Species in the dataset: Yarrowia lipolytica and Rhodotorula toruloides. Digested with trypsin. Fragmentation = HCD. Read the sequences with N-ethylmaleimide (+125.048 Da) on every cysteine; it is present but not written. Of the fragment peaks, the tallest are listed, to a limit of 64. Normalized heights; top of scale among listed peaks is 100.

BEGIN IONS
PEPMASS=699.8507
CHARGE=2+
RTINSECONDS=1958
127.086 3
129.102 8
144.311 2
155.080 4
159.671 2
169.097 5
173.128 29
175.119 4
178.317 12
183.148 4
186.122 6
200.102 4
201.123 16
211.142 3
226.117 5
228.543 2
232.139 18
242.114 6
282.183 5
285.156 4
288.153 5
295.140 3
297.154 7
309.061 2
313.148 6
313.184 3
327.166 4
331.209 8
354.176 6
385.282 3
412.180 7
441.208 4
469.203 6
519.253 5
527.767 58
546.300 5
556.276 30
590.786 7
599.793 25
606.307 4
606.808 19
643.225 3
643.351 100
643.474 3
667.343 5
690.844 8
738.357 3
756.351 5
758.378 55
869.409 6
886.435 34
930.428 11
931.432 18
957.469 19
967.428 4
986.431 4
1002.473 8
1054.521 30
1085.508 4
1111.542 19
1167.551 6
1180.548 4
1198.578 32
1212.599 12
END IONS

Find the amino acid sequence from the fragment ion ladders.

The precursor, m/z 699.8507 with charge state 2+, has neutral mass 1397.687 Da.

From the C-terminus, the y series, with water plus one proton (19.018) as its origin:
y1 175.119: +156.101 = R
y2 232.139: +57.020 = G
y3 331.209: +99.070 = V
y5 546.300: +215.091 = a gap (could be N + T, or Q + S, in either order)
y6 643.351: +97.051 = P
y7 758.378: +115.027 = D
y8 886.435: +128.057 = Q
y9 957.469: +71.034 = A
y10 1054.521: +97.052 = P
y11 1111.542: +57.021 = G
y12 1198.578: +87.036 = S
Last y ion to MH+: 200.12 = a gap (could be L/I + S, or T + V, in either order)

b series, read from the N-terminus, beginning at a proton (1.007):
b2 201.123: +200.116 = a gap (could be L/I + S, or T + V, in either order)
b3 288.153: +87.030 = S
b? 756.351: +468.198 = a stretch that the mass alone does not identify
b? 1167.551: +411.200 = a stretch that the mass alone does not identify
Delta mass, final b ion to full peptide (MH+ minus water): 213.13 = a gap (could be G + R, in either order)

From these steps alone: [200.116]SGPAQDP[215.091]VGR.

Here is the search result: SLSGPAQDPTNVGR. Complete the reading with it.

The gap of 200.116 is SL, calculated 200.116.
The gap of 215.091 is TN, calculated 215.091.
Total: 1397.690 Da calculated, 1397.687 Da from the precursor.

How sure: very strong, 99%
Interpreted peaks:
GP-CO internal: 127.086
GP internal: 155.080
PA internal: 169.097
a2: 173.128
y1: 175.119
AQ internal: 200.102
b2: 201.123
GPA internal: 226.117
y2: 232.139
SGP internal: 242.114
b3: 288.153
PTN-H2O internal: 295.140
PAQ internal: 297.154
PTN internal: 313.148
b4-H2O: 327.166
y3: 331.209
GPAQ internal: 354.176
PAQD internal: 412.180
y10-NH3++: 519.253
y10++: 527.767
y5: 546.300
y11++: 556.276
y12-H2O++: 590.786
y12++: 599.793
y6: 643.351
precursor-H2O++: 690.844
b8: 756.351
y7: 758.378
y8-NH3: 869.409
y8: 886.435
y9: 957.469
y10: 1054.521
y11: 1111.542
b12: 1167.551
y12: 1198.578